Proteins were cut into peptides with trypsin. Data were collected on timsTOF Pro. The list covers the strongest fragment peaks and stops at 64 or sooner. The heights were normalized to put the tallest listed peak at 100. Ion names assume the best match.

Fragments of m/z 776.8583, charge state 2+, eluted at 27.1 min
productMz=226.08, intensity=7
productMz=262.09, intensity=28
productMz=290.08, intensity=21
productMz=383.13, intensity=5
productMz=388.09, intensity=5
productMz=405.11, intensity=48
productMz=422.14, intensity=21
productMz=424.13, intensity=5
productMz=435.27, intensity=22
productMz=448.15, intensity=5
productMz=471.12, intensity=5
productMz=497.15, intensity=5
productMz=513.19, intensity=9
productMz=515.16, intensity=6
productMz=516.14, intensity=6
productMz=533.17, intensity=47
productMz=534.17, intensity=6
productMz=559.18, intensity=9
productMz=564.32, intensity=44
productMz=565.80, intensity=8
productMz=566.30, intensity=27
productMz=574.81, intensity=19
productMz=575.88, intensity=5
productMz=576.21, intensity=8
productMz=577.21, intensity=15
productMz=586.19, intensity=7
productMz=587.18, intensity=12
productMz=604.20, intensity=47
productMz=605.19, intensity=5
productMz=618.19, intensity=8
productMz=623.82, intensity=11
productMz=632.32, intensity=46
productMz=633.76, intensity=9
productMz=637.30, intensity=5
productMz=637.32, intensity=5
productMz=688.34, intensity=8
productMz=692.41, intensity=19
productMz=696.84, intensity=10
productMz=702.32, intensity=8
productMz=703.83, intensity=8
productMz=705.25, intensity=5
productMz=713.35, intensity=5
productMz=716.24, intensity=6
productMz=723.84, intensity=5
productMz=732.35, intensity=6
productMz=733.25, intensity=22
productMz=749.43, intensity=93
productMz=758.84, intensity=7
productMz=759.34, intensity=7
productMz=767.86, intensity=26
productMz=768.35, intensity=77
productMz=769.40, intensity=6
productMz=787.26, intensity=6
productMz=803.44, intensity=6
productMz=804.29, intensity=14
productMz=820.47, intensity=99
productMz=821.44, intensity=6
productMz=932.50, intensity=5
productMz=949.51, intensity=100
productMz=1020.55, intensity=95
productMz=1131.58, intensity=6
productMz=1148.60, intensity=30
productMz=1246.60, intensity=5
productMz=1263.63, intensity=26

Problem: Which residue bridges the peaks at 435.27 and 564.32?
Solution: The observed gap, 129.05, agrees with the residue mass of glutamate (E), 129.04.

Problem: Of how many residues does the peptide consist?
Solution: 13 residues long.

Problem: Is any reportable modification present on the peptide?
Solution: Yep: carbamidomethylation on C1.

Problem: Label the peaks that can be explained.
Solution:
* 435.27 = y3 +FLR
* 564.32 = y4 +E
* 692.41 = y5 +K
* 749.43 = y6 +G
* 820.47 = y7 +A
* 949.51 = y8 +E
* 1020.55 = y9 +A
* 1148.60 = y10 +Q
* 574.81 = y10²⁺
* 1263.63 = y11 +D
* 632.32 = y11²⁺
* 696.84 = y12²⁺ +E
* 290.08 = b2 +C[Carbamidomethyl]E
* 405.11 = b3 +D
* 533.17 = b4 +Q
* 604.20 = b5 +A
* 733.25 = b6 +E
* 804.29 = b7 +A
* 803.44 = y7-NH3
* 932.50 = y8-NH3
* 1131.58 = y10-NH3
* 565.80 = y10-H2O²⁺
* 566.30 = y10-NH3²⁺
* 1246.60 = y11-NH3
* 688.34 = y12-NH3²⁺
* 515.16 = b4-H2O
* 516.14 = b4-NH3
* 586.19 = b5-H2O
* 587.18 = b5-NH3
* 787.26 = b7-NH3
* 262.09 = a2
* 576.21 = a5
* 705.25 = a6
* 767.86 = precursor-H2O²⁺
* 768.35 = precursor-NH3²⁺

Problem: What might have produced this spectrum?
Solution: C[Carbamidomethyl]EDQAEAGKEFLR
Match confidence: 0.99
Competing matches: none in contention

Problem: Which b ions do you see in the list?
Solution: b2, b3, b4, b5, b6 and b7.

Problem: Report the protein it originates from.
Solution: Uncharacterized protein (EDS130_LOCUS14997, A0A814H0B6, Adineta ricciae), residues 83 to 95 (other genes whose proteins hold it: 3).